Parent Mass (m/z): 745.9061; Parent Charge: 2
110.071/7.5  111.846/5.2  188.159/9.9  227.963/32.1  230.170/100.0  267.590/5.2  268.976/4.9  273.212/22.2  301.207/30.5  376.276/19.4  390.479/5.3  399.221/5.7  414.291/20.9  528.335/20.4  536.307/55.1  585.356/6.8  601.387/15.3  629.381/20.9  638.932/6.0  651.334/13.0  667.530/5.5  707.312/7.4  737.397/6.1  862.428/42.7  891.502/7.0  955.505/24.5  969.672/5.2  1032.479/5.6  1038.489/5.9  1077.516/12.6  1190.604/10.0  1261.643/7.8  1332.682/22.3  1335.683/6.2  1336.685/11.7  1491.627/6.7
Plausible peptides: {"[+229.1629]-ALGGTPNDC[+57.0215]K[+229.1629]": 0.99}
Modified residues: a TMT 6/10/11-plex tag on the N-terminus, carbamidomethylation on C9 and a TMT 6/10/11-plex tag on K10 | Chemical formula: C57[13C]8H109N15[15N]2O20S | Monoisotopic mass: 1489.7965 Da | Intensity explained: 70% | Cleavages seen: 7 of 9 | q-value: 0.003 | From protein: Laminin subunit gamma-1 (LanB2, P15215) | Organism: Drosophila melanogaster | Measured neutral mass: 1489.798 Da | Cleavage: one end was not made by the enzyme | Order not fixed by the main ion series: P6-N7
Assignments: {"230.170": "intact tag", "273.212": "a1", "301.207": "b1", "376.276": "y1", "414.291": "b2", "528.335": "b4", "536.307": "y2", "601.387": "a5", "629.381": "b5", "651.334": "y3", "737.397": "parent-NH3 2+", "862.428": "y5", "955.505": "b8", "1077.516": "y8", "1190.604": "y9"}

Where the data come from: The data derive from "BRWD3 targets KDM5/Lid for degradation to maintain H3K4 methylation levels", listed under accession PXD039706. Species sampled: Drosophila melanogaster. Conditions of this sample: material: embryos; time: 18-24 h after egg laying; extract: anti-HA immunoprecipitation; mixed conditions: BRWD3-HA IP and Oregon-R control IP, 3 replicates each. Proteolysis was carried out with trypsin. How were the spectra acquired? On Orbitrap Fusion, using HCD.